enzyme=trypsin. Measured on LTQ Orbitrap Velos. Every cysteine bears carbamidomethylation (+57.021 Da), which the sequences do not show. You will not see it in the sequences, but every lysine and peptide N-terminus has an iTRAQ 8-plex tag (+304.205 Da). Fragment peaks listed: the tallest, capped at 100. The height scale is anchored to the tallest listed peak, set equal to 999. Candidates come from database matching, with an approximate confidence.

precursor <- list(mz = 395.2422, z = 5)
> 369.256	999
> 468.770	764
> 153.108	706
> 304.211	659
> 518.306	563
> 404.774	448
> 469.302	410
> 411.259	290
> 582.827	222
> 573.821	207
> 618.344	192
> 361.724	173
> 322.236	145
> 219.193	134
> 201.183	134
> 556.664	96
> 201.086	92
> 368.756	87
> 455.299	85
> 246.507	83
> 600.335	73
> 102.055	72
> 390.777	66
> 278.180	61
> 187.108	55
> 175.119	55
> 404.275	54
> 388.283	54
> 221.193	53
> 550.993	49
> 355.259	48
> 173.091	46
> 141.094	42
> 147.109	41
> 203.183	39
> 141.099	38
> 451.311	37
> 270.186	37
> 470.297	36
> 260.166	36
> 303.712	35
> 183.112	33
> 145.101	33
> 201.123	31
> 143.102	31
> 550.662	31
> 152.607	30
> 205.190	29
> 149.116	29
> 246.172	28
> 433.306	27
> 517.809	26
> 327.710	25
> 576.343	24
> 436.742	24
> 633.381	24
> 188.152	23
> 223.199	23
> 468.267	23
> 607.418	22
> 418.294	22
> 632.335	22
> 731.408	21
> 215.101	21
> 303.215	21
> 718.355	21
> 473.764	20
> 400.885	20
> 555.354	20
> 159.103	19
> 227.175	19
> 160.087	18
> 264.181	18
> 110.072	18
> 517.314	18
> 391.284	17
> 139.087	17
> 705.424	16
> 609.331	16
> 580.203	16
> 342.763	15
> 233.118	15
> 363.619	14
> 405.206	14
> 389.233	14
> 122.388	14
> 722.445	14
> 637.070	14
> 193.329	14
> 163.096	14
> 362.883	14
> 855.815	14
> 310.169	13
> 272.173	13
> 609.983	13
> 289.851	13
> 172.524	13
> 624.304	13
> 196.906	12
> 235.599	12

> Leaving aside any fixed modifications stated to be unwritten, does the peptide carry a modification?
No, there is none to report.

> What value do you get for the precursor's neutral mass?
A neutral mass of 1971.175 Da follows from (m/z − 1.00728) × 5.

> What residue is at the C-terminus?
Arginine, symbol R.

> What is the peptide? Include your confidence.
{"KAEVDVDKR": 0.99}

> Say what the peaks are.
m/z 102.06: immonium E
m/z 173.09: internal AE-CO
m/z 175.12: y1
m/z 187.11: internal VD-CO
m/z 201.09: internal AE
m/z 215.10: internal VD
m/z 304.21: y2++
m/z 361.72: y3++
m/z 369.26: b1++
m/z 404.77: b2++
m/z 411.26: y4++
m/z 468.77: y5++
m/z 469.30: b3++
m/z 518.31: y6++
m/z 573.82: y7-H2O++
m/z 576.34: b5++
m/z 582.83: y7++
m/z 607.42: y2
m/z 609.33: y8-H2O++
m/z 618.34: y8++
m/z 705.42: y3-NH3
m/z 722.45: y3

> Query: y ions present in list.
y1, y2, y3, y4, y5, y6, y7 and y8.

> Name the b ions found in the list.
b1, b2, b3 and b5.

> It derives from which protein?
40S ribosomal protein S18 (PHATRDRAFT_30486, B7GB86), residues 49 to 57.

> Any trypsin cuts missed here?
It contains 2, located after K1 and K8.